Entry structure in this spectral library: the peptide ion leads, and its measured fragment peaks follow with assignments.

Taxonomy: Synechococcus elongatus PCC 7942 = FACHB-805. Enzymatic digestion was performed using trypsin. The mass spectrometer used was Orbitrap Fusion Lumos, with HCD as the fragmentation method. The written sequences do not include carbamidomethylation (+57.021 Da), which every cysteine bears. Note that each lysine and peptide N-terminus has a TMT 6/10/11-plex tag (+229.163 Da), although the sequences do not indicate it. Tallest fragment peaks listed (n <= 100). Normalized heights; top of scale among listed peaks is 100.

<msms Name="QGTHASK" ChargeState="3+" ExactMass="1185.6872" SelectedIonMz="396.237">
<masses>110.071 111.055 111.092 112.087 113.071 113.107 115.087 116.071 118.086 136.076 139.087 141.102 143.081 143.118 144.066 155.082 156.077 166.631 167.093 170.129 171.113 175.119 176.160 179.639 181.109 187.108 188.152 188.160 190.144 207.632 209.104 209.673 227.103 230.171 233.186 235.650 249.150 257.172 258.155 259.201 263.197 264.181 282.147 282.166 289.212 291.172 304.180 305.169 306.239 307.222 312.684 313.185 318.177 325.188 327.183 330.235 331.218 332.254 336.206 344.146 349.282 358.229 359.206 362.701 375.297 376.276 387.258 389.887 392.325 404.214 414.230 415.251 418.338 431.235 442.250 454.245 462.304 463.308 468.243 472.273 472.307 473.253 488.303 491.303 498.288 513.333 514.269 515.288 516.299 516.332 516.793 522.775 533.343 534.345 536.772 578.336 599.328 625.362 653.356 671.401</masses>
<heights>100 2 2 3 1 10 4 2 3 3 1 2 1 3 2 1 2 2 1 2 1 5 2 2 2 1 2 1 7 1 3 1 1 22 3 3 5 2 3 1 3 3 4 1 6 4 4 3 3 1 1 24 4 2 12 3 2 6 6 1 2 5 4 1 4 20 2 1 2 1 2 14 1 1 1 3 2 35 2 9 2 4 16 3 9 1 2 5 41 2 1 5 1 40 2 4 1 2 2 1</heights>
<ann>"Imm-H" "" "" "" "" "" "" "" "" "" "" "" "" "" "" "" "" "" "" "" "" "" "" "" "internal HA-28" "" "" "" "" "" "internal HA" "" "" "intact tag" "" "" "" "" "y5^3+" "" "" "" "" "" "" "" "" "" "" "" "" "" "b4-18^2+" "" "b4^2+" "a1" "" "" "y4^2+" "" "" "b1" "" "b5^2+" "" "y1" "a2" "" "" "" "" "b2" "" "" "" "" "" "y2" "" "" "" "" "a3" "" "b3-18" "" "" "" "b3" "y3-18" "" "" "" "y3" "" "" "" "a4" "b4" "y4"</ann>
</msms>
Confidence: 99%

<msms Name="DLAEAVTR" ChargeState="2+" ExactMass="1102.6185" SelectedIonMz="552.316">
<masses>110.071 112.087 113.071 115.087 116.071 119.049 120.081 136.076 143.118 144.077 157.109 158.093 171.113 173.129 173.150 175.119 176.160 183.150 186.153 188.160 201.087 201.098 201.124 207.124 226.119 230.171 235.119 241.130 248.181 257.161 259.140 271.177 272.124 273.213 274.188 276.167 309.189 311.172 314.172 315.259 317.203 329.239 329.685 343.254 344.213 345.198 354.188 358.208 375.236 376.276 402.246 408.719 422.717 430.287 431.230 446.273 458.282 460.251 473.250 481.271 486.746 501.324 511.332 529.319 530.306 531.288 542.809 543.313 575.316 582.323 592.784 593.289 610.315 630.366 644.382 646.353 657.360 658.361 678.357 701.403 728.394 729.398 759.438 800.476 828.468 830.440 844.427 874.462 911.502 928.478 929.501 930.520 931.481 944.512 945.506 946.499 948.510 949.510 976.503 978.507</masses>
<heights>19 13 3 9 13 3 41 53 6 6 4 22 4 4 4 100 3 4 4 6 5 4 5 5 3 51 3 3 7 3 35 4 4 8 7 9 3 3 3 3 3 3 4 5 4 39 3 4 4 5 17 6 5 8 5 28 14 3 2 4 10 3 3 27 7 12 3 9 8 3 7 8 11 8 3 16 3 57 7 8 3 65 34 6 22 4 3 15 3 4 7 3 4 3 9 68 62 62 3 2</heights>
<ann>"" "Imm-R-17" "" "" "" "" "" "" "internal AV-28" "" "y1-18" "y1-17" "internal AV" "internal VT-28" "" "y1" "" "" "" "" "internal AE" "" "internal VT" "" "" "intact tag" "" "" "" "" "y2-17" "" "internal AEA" "" "" "y2" "" "" "internal LAE" "" "a1" "" "" "" "" "b1" "" "y3-17" "y3" "" "" "" "" "a2" "" "y4" "b2" "" "" "" "" "a3" "" "b3" "" "" "" "prec-18^2+" "y5" "" "" "" "" "a4" "" "y6" "" "b4" "" "a5" "" "b5" "y7" "a6" "b6" "" "" "" "b7-18" "" "" "" "" "" "" "" "" "" "" ""</ann>
</msms>
Confidence: 99%

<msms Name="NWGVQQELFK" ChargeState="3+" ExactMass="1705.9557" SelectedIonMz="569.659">
<masses>110.072 117.102 120.081 146.093 167.081 176.160 188.160 195.077 197.129 212.103 213.087 215.139 223.072 225.123 228.135 230.114 230.171 233.166 235.632 239.114 240.098 241.082 243.134 257.125 257.653 258.109 262.176 271.650 280.163 294.161 308.161 316.219 324.119 329.698 330.271 341.146 343.210 343.695 344.214 351.131 352.115 359.249 366.217 368.157 369.141 371.193 375.274 376.276 386.167 407.726 414.267 419.193 433.298 438.264 442.323 456.341 458.257 471.754 484.774 493.783 502.296 522.342 523.345 527.763 530.293 536.275 559.320 586.310 587.315 604.343 635.429 636.429 657.382 658.388 669.359 685.382 686.383 703.410 728.413 747.461 765.471 786.447 797.419 813.439 814.442 831.467 875.519 876.505 893.530 914.503 925.472 942.501 987.538 1004.562 1021.593 1026.518 1043.548 1054.512 1055.514 1071.542</masses>
<heights>2 1 18 7 1 2 1 2 2 4 2 3 2 1 4 4 26 2 2 5 19 9 1 8 1 10 1 5 2 9 1 4 2 2 2 2 1 3 18 1 6 2 1 3 5 1 1 55 2 2 1 2 1 3 1 3 17 3 1 1 10 3 100 1 15 2 3 4 97 1 2 43 1 27 2 3 71 3 1 5 20 5 2 2 29 1 1 5 9 2 2 8 3 2 1 1 3 3 3 10</heights>
<ann>"" "" "Imm-F" "" "" "" "" "" "" "" "" "internal EL-28" "" "internal EL-18" "internal VQ" "internal QE-28" "intact tag" "" "" "" "internal QE-18" "" "internal EL" "internal QQ" "" "internal QE" "y2^2+" "" "" "" "" "a1" "" "" "" "" "" "" "b1" "" "" "y1-17" "" "internal QQE-18" "" "internal QEL" "" "y1" "internal QQE" "" "" "" "" "y5-18^2+" "" "" "" "" "" "" "a2" "" "y2" "" "b2" "" "a3" "" "b3" "" "" "y3" "" "a4" "b4-17" "" "b4" "" "" "y4-18" "y4" "a5" "b5-17" "" "b5" "" "y5-18" "y5-17" "y5" "a6" "b6-17" "b6" "" "y6-17" "y6" "" "a7" "b7-17" "b7-17 13C" "b7"</ann>
</msms>
Confidence: 99%

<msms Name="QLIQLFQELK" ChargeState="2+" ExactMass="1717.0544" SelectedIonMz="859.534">
<masses>110.071 120.081 136.075 175.119 175.156 185.091 186.153 188.159 205.064 230.170 273.212 276.101 299.172 301.207 303.177 315.259 330.233 331.218 340.161 343.254 358.229 359.214 369.738 372.281 376.276 400.276 411.258 415.250 416.259 420.261 426.751 443.317 446.776 447.276 458.281 471.312 475.286 484.291 489.360 512.302 546.293 556.401 568.365 584.396 604.370 618.402 653.455 656.391 671.418 681.450 712.456 715.435 738.472 741.448 746.460 754.453 795.472 796.467 816.490 821.504 825.541 828.005 839.513 851.021 868.541 893.529 910.549 914.487 923.553 967.574 972.603 1006.608 1023.587 1027.571 1094.639 1100.660 1134.671 1141.616 1186.668 1207.710 1212.648 1229.701 1247.751 1258.716 1259.717 1304.761 1326.720 1343.792 1360.839 1397.766 1418.803 1488.880 1489.845 1545.905 1558.853 1559.900 1560.939 1561.915 1563.917 1564.885</masses>
<heights>5 14 5 15 6 5 5 7 7 100 9 8 5 8 7 12 11 5 5 19 39 14 8 5 32 14 8 11 5 6 8 6 6 7 7 38 7 7 14 5 6 5 25 30 6 11 6 13 5 15 27 5 11 5 17 5 6 18 4 4 17 13 6 19 5 21 5 9 4 7 5 10 5 6 9 7 15 10 5 6 10 6 8 4 6 10 5 4 10 5 6 6 5 5 5 10 16 24 18 6</heights>
<ann>"" "Imm-F" "" "" "" "" "" "" "" "intact tag" "" "" "" "" "" "" "a1" "" "" "" "b1" "" "" "" "y1" "" "" "" "" "" "" "a2" "" "" "" "b2" "" "" "y2" "" "" "a3" "" "b3" "" "y3" "" "" "" "" "b4" "" "" "" "y4" "" "" "" "" "" "b5" "" "" "prec-17^2+" "" "y5" "" "" "" "" "b6" "y6" "" "" "" "b7" "y7" "" "" "" "" "b8" "y8" "" "" "" "" "" "y9" "" "" "" "" "" "" "" "" "" "" ""</ann>
</msms>
Confidence: 99%

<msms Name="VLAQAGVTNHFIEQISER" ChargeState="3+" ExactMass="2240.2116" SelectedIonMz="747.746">
<masses>110.071 112.087 115.087 116.071 120.081 136.076 138.055 141.102 143.118 148.061 155.082 157.097 157.134 158.093 159.077 159.092 166.061 167.093 169.097 169.134 171.113 173.093 173.129 175.119 181.098 183.113 183.149 185.093 185.129 186.088 187.108 195.087 197.129 199.108 201.124 207.113 211.144 212.103 213.087 215.139 216.098 227.103 229.119 230.170 231.098 240.135 242.151 243.136 258.109 301.245 321.214 329.239 340.188 343.255 356.732 376.276 385.242 442.323 475.344 485.299 513.359 579.795 596.854 610.852 619.794 632.338 641.419 661.874 670.385 676.384 681.369 683.369 684.383 687.345 712.456 715.362 722.382 726.378 742.067 761.377 769.476 848.445 857.510 868.547 874.462 890.987 904.989 905.488 969.590 1019.543 1021.531 1032.536 1042.015 1042.511 1080.552 1081.550 1083.633 1158.589 1272.618 1374.673</masses>
<heights>100 8 9 23 65 50 5 6 6 9 9 5 5 7 7 9 5 7 9 10 8 6 11 38 5 8 14 6 8 6 5 7 8 11 17 5 10 10 6 10 7 15 7 33 5 7 7 8 6 7 6 13 6 6 10 10 8 11 5 7 15 8 6 7 5 9 18 6 5 9 5 8 6 5 10 8 5 6 6 18 28 13 5 12 31 6 7 10 7 8 31 6 5 9 7 12 9 9 8 6</heights>
<ann>"Imm-H" "Imm-R-17" "" "" "Imm-F" "" "" "" "" "" "" "internal GV" "internal LA-28" "y1-17" "" "" "" "" "" "" "" "" "internal VT-28" "y1" "" "internal VT-18" "" "" "internal LA" "" "" "" "" "" "internal VT" "" "" "" "" "internal IE-28" "internal TN" "" "" "intact tag" "" "" "internal QI" "internal IE" "internal EQ" "a1" "" "b1" "" "" "" "" "" "b2" "" "" "b3" "y9^2+" "" "b10^2+" "" "y5" "b4" "" "" "" "" "" "b11^2+" "y11^2+" "b5" "" "" "" "prec-17^3+" "y6" "b6" "" "" "b7" "y7" "" "" "" "b8" "" "y8" "" "" "" "" "" "b9" "y9" "y10" ""</ann>
</msms>
Confidence: 99%